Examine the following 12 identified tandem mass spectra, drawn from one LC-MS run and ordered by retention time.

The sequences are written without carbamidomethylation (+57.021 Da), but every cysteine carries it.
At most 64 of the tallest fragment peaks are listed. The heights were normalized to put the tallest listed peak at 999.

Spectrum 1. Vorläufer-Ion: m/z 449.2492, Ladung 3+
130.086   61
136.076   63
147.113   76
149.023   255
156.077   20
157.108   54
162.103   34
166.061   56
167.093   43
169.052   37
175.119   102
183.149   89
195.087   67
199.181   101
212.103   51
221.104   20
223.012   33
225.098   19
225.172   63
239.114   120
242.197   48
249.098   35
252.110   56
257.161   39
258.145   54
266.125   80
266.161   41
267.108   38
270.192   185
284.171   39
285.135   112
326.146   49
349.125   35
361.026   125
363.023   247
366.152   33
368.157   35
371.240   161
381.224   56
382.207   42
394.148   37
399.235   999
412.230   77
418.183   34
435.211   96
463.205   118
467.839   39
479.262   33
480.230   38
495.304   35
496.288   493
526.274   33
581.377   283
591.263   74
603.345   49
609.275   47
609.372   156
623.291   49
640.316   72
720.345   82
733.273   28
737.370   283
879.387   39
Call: RIEPIPNNHQK
Reliability: 99%
Labelled peaks: [(130.09, "y(1)-NH3"), (147.11, "y(1)"), (212.10, "internal-PN"), (242.20, "a(2)"), (252.11, "internal-NH"), (257.16, "y(2)-H2O"), (258.15, "y(2)-NH3"), (266.13, "internal-HQ"), (270.19, "b(2)"), (326.15, "internal-PNN"), (366.15, "internal-NNH"), (371.24, "a(3)"), (381.22, "b(3)-H2O"), (382.21, "b(3)-NH3"), (399.24, "b(3)"), (412.23, "y(3)"), (463.21, "internal-PNNH"), (479.26, "b(4)-NH3"), (496.29, "b(4)"), (526.27, "y(4)"), (581.38, "a(5)"), (591.26, "internal-PNNHQ"), (609.37, "b(5)"), (623.29, "y(5)-NH3"), (640.32, "y(5)"), (720.35, "y(6)-NH3"), (737.37, "y(6)")]

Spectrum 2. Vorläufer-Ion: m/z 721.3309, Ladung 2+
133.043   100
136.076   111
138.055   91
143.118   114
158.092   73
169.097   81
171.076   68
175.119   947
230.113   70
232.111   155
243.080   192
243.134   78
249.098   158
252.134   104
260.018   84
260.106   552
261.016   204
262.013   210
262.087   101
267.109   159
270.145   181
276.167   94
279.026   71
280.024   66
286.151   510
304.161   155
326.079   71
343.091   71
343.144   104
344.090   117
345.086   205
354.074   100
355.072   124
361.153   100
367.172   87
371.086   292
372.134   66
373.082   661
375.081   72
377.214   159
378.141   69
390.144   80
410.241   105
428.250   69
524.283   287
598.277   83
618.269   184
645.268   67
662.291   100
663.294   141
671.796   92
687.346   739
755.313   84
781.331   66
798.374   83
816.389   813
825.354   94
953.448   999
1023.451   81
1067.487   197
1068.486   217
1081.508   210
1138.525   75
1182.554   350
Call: VCTQHEYFTTR
Reliability: 99%
Labelled peaks: [(133.04, "immonium C(cam)"), (136.08, "immonium Y"), (158.09, "y(1)-NH3"), (175.12, "y(1)"), (230.11, "internal-TQ"), (232.11, "a(2)"), (249.10, "internal-HE-H2O"), (260.11, "b(2)"), (262.09, "internal-CT"), (267.11, "internal-HE"), (276.17, "y(2)"), (343.14, "b(3)-H2O"), (361.15, "b(3)"), (367.17, "internal-TQH"), (372.13, "internal-CTQ-H2O"), (377.21, "y(3)"), (390.14, "internal-CTQ"), (524.28, "y(4)"), (671.80, "y(10)²⁺"), (687.35, "y(5)"), (755.31, "b(6)"), (798.37, "y(6)-H2O"), (816.39, "y(6)"), (953.45, "y(7)"), (1081.51, "y(8)"), (1182.55, "y(9)")]

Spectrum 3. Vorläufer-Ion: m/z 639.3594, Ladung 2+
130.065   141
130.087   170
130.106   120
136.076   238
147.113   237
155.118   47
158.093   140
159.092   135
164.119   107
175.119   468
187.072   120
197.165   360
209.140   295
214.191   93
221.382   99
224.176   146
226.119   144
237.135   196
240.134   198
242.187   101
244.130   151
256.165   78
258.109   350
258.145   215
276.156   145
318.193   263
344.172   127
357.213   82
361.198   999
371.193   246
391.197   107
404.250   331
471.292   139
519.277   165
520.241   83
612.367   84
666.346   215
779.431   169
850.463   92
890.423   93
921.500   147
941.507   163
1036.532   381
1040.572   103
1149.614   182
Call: KIDAAIFDKEK
Reliability: 99%
Labelled peaks: [(130.09, "y(1)-NH3"), (147.11, "y(1)"), (214.19, "a(2)"), (224.18, "b(2)-H2O"), (242.19, "b(2)"), (256.17, "internal-AAI"), (258.11, "internal-DAA"), (258.15, "y(2)-H2O"), (276.16, "y(2)"), (357.21, "b(3)"), (371.19, "internal-IDAA"), (391.20, "internal-FDK"), (404.25, "y(3)"), (519.28, "y(4)"), (520.24, "internal-FDKE"), (612.37, "b(6)"), (666.35, "y(5)"), (779.43, "y(6)"), (850.46, "y(7)"), (921.50, "y(8)"), (1036.53, "y(9)"), (1149.61, "y(10)")]

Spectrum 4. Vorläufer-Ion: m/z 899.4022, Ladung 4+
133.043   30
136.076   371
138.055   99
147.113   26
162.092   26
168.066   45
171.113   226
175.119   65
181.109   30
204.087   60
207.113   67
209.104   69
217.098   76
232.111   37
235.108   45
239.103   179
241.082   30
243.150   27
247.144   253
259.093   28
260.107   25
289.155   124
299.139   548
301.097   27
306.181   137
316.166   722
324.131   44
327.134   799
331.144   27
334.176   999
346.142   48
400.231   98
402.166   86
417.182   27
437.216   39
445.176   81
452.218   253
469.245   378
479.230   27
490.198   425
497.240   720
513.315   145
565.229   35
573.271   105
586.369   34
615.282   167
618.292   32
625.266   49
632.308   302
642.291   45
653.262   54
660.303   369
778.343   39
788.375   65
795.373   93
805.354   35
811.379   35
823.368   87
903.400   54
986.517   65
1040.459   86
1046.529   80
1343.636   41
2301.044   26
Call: FSEEGTCVAVVDERPINYCASGLHDCDIPQR
Reliability: 90%
Labelled peaks: [(133.04, "immonium C(cam)"), (136.08, "immonium Y"), (175.12, "y(1)"), (207.11, "a(2)"), (217.10, "b(2)-H2O"), (235.11, "b(2)"), (346.14, "b(3)-H2O"), (400.23, "y(3)"), (513.32, "y(4)"), (788.38, "y(6)"), (903.40, "y(7)"), (1040.46, "y(8)"), (2301.04, "y(19)")]

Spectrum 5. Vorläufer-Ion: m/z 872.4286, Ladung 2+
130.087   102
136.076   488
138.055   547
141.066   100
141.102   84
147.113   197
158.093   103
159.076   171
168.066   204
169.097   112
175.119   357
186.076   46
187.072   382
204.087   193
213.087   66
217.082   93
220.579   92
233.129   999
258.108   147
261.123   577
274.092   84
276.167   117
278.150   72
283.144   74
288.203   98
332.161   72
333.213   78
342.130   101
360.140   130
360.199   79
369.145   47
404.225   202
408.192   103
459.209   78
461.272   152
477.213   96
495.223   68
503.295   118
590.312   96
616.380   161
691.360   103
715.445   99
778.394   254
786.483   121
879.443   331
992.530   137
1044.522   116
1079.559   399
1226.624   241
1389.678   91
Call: GEAPYFSLTSTEQSVK
Reliability: 99%
Labelled peaks: [(130.09, "y(1)-NH3"), (136.08, "immonium Y"), (147.11, "y(1)"), (159.08, "a(2)"), (187.07, "b(2)"), (258.11, "b(3)"), (332.16, "internal-APY"), (333.21, "y(3)"), (408.19, "internal-PYF"), (461.27, "y(4)"), (495.22, "internal-PYFS"), (590.31, "y(5)"), (691.36, "y(6)"), (778.39, "y(7)"), (879.44, "y(8)"), (992.53, "y(9)"), (1079.56, "y(10)"), (1226.62, "y(11)"), (1389.68, "y(12)")]

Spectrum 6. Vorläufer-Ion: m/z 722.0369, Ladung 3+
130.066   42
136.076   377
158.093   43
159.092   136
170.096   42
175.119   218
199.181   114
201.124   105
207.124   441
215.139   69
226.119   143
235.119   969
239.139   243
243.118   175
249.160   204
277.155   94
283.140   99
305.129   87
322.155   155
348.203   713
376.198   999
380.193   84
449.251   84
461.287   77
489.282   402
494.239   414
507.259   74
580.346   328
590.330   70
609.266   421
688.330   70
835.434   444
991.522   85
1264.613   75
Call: LYEGPQLVADSGVIIDTSMR
Reliability: 90%
Labelled peaks: [(136.08, "immonium Y"), (158.09, "y(1)-NH3"), (175.12, "y(1)"), (249.16, "a(2)"), (277.16, "b(2)"), (283.14, "internal-GPQ"), (494.24, "y(4)"), (609.27, "y(5)"), (688.33, "b(6)"), (835.43, "y(7)"), (991.52, "y(9)"), (1264.61, "y(12)")]

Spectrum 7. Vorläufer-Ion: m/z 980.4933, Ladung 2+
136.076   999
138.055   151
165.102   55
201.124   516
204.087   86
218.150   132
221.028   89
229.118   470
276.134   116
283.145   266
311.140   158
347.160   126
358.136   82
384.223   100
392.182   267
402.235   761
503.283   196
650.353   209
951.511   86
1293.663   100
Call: DIYFQGGDITTVFTPSAK
Reliability: 90%
Labelled peaks: [(136.08, "immonium Y"), (201.12, "a(2)"), (218.15, "y(2)"), (229.12, "b(2)"), (276.13, "internal-FQ"), (283.15, "internal-YF-CO"), (311.14, "internal-YF"), (358.14, "internal-QGGD"), (384.22, "y(4)-H2O"), (392.18, "b(3)"), (402.24, "y(4)"), (503.28, "y(5)"), (650.35, "y(6)"), (951.51, "y(9)"), (1293.66, "y(13)")]

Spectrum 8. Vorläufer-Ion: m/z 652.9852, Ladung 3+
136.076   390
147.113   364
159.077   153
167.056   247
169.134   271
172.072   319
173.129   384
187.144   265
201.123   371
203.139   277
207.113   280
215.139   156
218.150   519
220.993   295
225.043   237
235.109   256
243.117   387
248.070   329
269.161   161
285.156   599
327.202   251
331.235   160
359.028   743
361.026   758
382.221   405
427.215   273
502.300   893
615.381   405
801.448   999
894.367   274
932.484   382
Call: FSLSCSETLMGELGNIAK
Reliability: 90%
Labelled peaks: [(147.11, "y(1)"), (172.07, "internal-GN"), (187.14, "internal-TL-CO"), (201.12, "y(2)-NH3"), (207.11, "a(2)"), (215.14, "internal-TL"), (218.15, "y(2)"), (235.11, "b(2)"), (248.07, "internal-SC"), (285.16, "internal-LGN"), (331.24, "y(3)"), (502.30, "y(5)"), (615.38, "y(6)"), (801.45, "y(8)"), (894.37, "b(8)-H2O"), (932.48, "y(9)")]

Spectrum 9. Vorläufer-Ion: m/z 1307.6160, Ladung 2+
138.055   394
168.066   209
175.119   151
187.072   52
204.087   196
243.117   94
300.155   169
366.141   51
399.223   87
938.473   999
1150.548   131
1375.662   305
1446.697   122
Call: DALVDFSEQYAPQPDPYFIQDR
Reliability: 90%
Labelled peaks: [(175.12, "y(1)"), (187.07, "b(2)"), (300.16, "b(3)"), (399.22, "b(4)"), (938.47, "y(7)"), (1150.55, "y(9)"), (1375.66, "y(11)"), (1446.70, "y(12)")]

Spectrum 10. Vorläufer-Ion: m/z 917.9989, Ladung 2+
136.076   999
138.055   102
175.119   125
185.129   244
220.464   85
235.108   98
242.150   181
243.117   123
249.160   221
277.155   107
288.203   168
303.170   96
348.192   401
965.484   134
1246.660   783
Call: LAYLQPALFCGLAELR
Reliability: 90%
Labelled peaks: [(136.08, "immonium Y"), (175.12, "y(1)"), (185.13, "b(2)"), (235.11, "internal-AY"), (242.15, "internal-LQ"), (249.16, "internal-YL-CO"), (277.16, "internal-YL"), (288.20, "y(2)"), (348.19, "b(3)"), (965.48, "y(8)"), (1246.66, "y(11)")]

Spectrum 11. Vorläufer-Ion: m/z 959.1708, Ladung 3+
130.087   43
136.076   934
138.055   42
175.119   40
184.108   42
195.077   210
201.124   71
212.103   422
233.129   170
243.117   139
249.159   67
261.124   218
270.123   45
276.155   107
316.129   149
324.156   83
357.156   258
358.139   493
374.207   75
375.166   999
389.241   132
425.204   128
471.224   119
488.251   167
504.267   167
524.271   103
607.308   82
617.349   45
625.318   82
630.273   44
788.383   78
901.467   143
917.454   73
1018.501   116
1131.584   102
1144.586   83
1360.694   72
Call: NPYLPPETVTYLKDILTANDIDIEK
Reliability: 90%
Labelled peaks: [(130.09, "y(1)-NH3"), (136.08, "immonium Y"), (184.11, "a(2)"), (195.08, "b(2)-NH3"), (201.12, "internal-TV"), (212.10, "b(2)"), (233.13, "internal-PY-CO"), (261.12, "internal-PY"), (276.16, "y(2)"), (324.16, "internal-PPE"), (357.16, "b(3)-H2O"), (358.14, "b(3)-NH3"), (374.21, "internal-PYL"), (375.17, "b(3)"), (389.24, "y(3)"), (425.20, "internal-PPET"), (471.22, "b(4)-NH3"), (488.25, "b(4)"), (504.27, "y(4)"), (524.27, "internal-PPETV"), (617.35, "y(5)"), (625.32, "internal-PPETVT"), (917.45, "y(8)"), (1018.50, "y(9)"), (1131.58, "y(10)")]

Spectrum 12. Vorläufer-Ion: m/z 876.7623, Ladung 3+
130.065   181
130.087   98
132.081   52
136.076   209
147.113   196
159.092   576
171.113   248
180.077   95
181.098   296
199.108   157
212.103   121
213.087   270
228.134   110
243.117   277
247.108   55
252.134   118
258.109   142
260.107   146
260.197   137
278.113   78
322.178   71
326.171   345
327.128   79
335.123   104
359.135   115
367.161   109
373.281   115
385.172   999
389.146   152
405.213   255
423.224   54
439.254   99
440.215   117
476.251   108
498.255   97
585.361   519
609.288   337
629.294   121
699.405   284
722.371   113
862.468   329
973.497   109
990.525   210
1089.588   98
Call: [Gln->pyro-Glu]-QLPTADLMQEWGDAVQYNPDIIK
Reliability: 99%
Labelled peaks: [(130.09, "y(1)-NH3"), (136.08, "immonium Y"), (147.11, "y(1)"), (159.09, "immonium W"), (171.11, "internal-AV"), (181.10, "internal-PT-H2O"), (199.11, "internal-PT"), (212.10, "internal-NP"), (213.09, "internal-PD"), (228.13, "internal-VQ"), (258.11, "internal-QE"), (260.11, "internal-MQ"), (260.20, "y(2)"), (278.11, "internal-YN"), (322.18, "b(3)"), (326.17, "internal-PDI"), (327.13, "internal-NPD"), (359.14, "internal-WGD"), (373.28, "y(3)"), (385.17, "internal-PTAD"), (389.15, "internal-MQE"), (405.21, "b(4)-H2O"), (423.22, "b(4)"), (439.25, "internal-PDII"), (440.22, "internal-NPDI"), (476.25, "b(5)-H2O"), (498.26, "internal-PTADL"), (585.36, "y(5)"), (609.29, "b(6)"), (629.29, "internal-PTADLM"), (699.41, "y(6)"), (722.37, "b(7)"), (862.47, "y(7)"), (973.50, "y(8)-NH3"), (990.53, "y(8)"), (1089.59, "y(9)")]

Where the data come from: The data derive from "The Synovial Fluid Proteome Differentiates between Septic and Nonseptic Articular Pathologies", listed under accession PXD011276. Origin (species): Equus caballus. Recorded for this sample: material: synovial fluid; health: osteoarthritis; extract: ProteoMiner low-abundance protein enrichment, on-bead tryptic digest. The proteins underwent trypsin digestion. Instrument used: Q Exactive.